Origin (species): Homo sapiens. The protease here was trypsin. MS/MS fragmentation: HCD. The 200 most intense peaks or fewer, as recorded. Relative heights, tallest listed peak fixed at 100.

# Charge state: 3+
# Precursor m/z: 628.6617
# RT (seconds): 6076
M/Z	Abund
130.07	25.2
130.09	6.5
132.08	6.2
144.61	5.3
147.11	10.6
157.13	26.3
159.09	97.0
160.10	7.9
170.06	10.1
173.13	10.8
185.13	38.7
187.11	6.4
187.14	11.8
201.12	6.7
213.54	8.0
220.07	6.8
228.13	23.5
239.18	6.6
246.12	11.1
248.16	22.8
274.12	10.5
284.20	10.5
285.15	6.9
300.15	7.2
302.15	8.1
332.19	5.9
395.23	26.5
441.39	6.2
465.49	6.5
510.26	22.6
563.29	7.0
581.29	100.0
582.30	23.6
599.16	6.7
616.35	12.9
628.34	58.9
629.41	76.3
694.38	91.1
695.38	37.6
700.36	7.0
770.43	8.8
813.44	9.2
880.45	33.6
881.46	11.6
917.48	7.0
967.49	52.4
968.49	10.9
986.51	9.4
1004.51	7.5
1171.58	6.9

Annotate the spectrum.
147.11 y1
248.16 y2
395.23 y3
510.26 y4
581.29 y5
694.38 y6
880.45 y7
967.49 y8
1171.58 y10
185.13 b2
284.20 b3
616.35 b6
770.43 b8
917.48 b9
1004.51 b10
130.09 y1-NH3
563.29 y5-H2O
986.51 b10-H2O
157.13 a2
228.13 internal VQ
246.12 internal SW-CO
274.12 internal SW
300.15 internal IAN[Deamidated]
302.15 internal FGP
159.09 immonium W
160.10 immonium W iso1
582.30 y5 iso1
695.38 y6 iso1
881.46 y7 iso1
968.49 y8 iso1

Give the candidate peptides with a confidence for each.
* IAVQFGPGFSWIAN[Deamidated]FTK | 99%

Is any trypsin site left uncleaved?
None were missed.

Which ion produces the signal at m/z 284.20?
Ion b3 is the peak at m/z 284.20: the first 3 residues (IAV), charge 1+.

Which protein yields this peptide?
Lysosome-associated membrane glycoprotein 2 (LAMP2, P13473), residues 88 to 104.

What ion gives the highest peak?
The ion observed at m/z 581.29 is y5. It represents the last 5 residues (ANFTK), charge 1+.